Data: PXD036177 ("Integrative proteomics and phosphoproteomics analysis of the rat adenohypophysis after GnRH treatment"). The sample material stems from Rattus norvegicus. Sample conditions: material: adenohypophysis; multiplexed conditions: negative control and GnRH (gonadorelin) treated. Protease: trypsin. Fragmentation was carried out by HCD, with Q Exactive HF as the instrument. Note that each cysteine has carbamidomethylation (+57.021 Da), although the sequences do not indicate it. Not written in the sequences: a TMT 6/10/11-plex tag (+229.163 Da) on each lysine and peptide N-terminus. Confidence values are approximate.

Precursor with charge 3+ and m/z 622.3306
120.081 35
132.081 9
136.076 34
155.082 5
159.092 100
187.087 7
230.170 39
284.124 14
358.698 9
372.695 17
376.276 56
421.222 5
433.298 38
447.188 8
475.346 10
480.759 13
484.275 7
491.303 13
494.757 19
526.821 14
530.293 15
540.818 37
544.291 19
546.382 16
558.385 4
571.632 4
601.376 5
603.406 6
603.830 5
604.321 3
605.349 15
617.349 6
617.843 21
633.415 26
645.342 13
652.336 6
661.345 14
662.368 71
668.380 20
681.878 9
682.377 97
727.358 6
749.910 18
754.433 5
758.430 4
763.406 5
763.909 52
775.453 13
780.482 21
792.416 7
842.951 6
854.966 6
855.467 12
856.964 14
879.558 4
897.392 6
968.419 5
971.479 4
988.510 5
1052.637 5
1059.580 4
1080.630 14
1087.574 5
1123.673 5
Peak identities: 376.276 (y1); 475.346 (y2); 603.406 (y3); 897.392 (b5); 968.419 (b6); 120.081 (F immonium); 136.076 (Y immonium); 230.170 (tag ion)
Rank 1: YCTQDAFFQVK
Reliability: probable
Formula: C80[13C]8H131N17[15N]2O23S
Theoretical neutral mass: 1863.9595 Da
Precursor error: +5.6 ppm
Intensity explained: 18%
Bond coverage: 5 of 10
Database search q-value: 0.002
From protein: Delta(3,5)-Delta(2,4)-dienoyl-CoA isomerase, mitochondrial (Ech1, Q62651)
Residues: 185-195
Observed mass: 1863.970 Da
Probable co-eluting peptide: KYCGLPGEYWLGNDK/4 at m/z 622.59, with 491.303 (y2); 605.349 (y3); 662.368 (y4); 775.453 (y5); 1080.630 (b5)